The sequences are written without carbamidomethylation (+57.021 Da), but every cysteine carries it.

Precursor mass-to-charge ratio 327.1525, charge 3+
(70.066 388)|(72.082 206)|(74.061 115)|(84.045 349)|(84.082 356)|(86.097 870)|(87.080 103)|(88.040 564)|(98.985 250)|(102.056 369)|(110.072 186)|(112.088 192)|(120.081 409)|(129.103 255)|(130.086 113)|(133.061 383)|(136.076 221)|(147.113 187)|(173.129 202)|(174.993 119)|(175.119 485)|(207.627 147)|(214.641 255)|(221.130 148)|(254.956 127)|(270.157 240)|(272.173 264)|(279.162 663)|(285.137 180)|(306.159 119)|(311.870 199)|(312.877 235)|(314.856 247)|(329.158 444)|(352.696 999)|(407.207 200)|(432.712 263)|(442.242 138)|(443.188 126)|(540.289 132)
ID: DCFERPR 99%
Formula: C40H62N14O13S | Monoisotopic mass: 978.4341 Da | Explained intensity: 49% | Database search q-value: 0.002 | Protein's organism: Homo sapiens | Order not shown by the fragments: none
Annotation:
y1 175.119
y2 272.173
y3²⁺ 214.641
y4²⁺ 279.162
y5²⁺ 352.696
y6²⁺ 432.712
y4-NH3 540.289
y4-H2O²⁺ 270.157
a1 88.040
imm(P) 70.066
imm(E-H2O) 84.045
imm(E) 102.056
imm(R-NH3) 112.088
imm(F) 120.081

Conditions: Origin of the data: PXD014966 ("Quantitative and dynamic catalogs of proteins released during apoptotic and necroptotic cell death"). The sample was sourced from Homo sapiens. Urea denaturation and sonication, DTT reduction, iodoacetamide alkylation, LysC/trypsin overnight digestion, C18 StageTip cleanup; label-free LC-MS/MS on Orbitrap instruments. Experimental condition: time: 7 h; method: label-free. The sample was digested using trypsin. For these spectra the fragmentation method was HCD.